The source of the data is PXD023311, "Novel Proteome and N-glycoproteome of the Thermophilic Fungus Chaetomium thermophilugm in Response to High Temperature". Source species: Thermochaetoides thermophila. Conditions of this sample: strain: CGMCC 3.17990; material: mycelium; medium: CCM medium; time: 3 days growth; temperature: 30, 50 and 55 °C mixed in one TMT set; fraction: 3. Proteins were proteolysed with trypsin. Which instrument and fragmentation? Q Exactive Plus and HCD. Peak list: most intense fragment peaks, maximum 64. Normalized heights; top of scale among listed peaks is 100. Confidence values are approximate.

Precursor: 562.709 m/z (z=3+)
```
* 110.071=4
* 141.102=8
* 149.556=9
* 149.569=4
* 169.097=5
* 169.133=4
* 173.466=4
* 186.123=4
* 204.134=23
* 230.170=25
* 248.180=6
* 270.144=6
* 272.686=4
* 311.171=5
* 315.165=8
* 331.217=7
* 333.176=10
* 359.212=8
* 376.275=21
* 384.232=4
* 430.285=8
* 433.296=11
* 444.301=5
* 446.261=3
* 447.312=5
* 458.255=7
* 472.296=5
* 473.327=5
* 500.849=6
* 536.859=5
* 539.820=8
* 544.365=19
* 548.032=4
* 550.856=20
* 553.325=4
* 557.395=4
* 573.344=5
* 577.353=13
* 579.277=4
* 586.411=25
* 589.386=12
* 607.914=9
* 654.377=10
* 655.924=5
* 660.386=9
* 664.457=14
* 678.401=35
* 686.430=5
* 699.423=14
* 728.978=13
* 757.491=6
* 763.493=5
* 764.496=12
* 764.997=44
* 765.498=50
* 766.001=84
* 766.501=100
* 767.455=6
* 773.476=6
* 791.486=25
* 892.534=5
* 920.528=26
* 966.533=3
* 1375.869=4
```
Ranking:
* [TMT6plex]-ELTLGK[TMT6plex]PIK[TMT6plex] - very high, 99%
Backbone bonds with an ion: 6 of 8
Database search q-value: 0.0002
Protein: Probable endonuclease LCL3 (CTHT_0013430, G0S1F7)
Protein positions: 60-68
Species: Chaetomium thermophilum
Residues the ladder does not order: G5-K6, P7-I8
Ions assigned:
```
* 110.071=4 "?"
* 141.102=8 "?"
* 149.556=9 "?"
* 149.569=4 "?"
* 169.097=5 "?"
* 169.133=4 "?"
* 173.466=4 "?"
* 186.123=4 "?"
* 204.134=23 "?"
* 230.170=25 "cleaved tag"
* 248.180=6 "?"
* 270.144=6 "?"
* 272.686=4 "?"
* 311.171=5 "?"
* 315.165=8 "?"
* 331.217=7 "a1"
* 333.176=10 "?"
* 359.212=8 "b1"
* 376.275=21 "y1"
* 384.232=4 "?"
* 430.285=8 "?"
* 433.296=11 "?"
* 444.301=5 "a2"
* 446.261=3 "?"
* 447.312=5 "?"
* 458.255=7 "?"
* 472.296=5 "b2"
* 473.327=5 "?"
* 500.849=6 "y5++"
* 536.859=5 "?"
* 539.820=8 "?"
* 544.365=19 "?"
* 548.032=4 "?"
* 550.856=20 "b6++"
* 553.325=4 "?"
* 557.395=4 "y6++"
* 573.344=5 "b3"
* 577.353=13 "?"
* 579.277=4 "?"
* 586.411=25 "y3"
* 589.386=12 "?"
* 607.914=9 "y7++"
* 654.377=10 "?"
* 655.924=5 "b8++"
* 660.386=9 "?"
* 664.457=14 "y8++"
* 678.401=35 "?"
* 686.430=5 "b4"
* 699.423=14 "?"
* 728.978=13 "?"
* 757.491=6 "?"
* 763.493=5 "?"
* 764.496=12 "?"
* 764.997=44 "?"
* 765.498=50 "?"
* 766.001=84 "?"
* 766.501=100 "?"
* 767.455=6 "?"
* 773.476=6 "?"
* 791.486=25 "?"
* 892.534=5 "?"
* 920.528=26 "?"
* 966.533=3 "?"
* 1375.869=4 "?"
```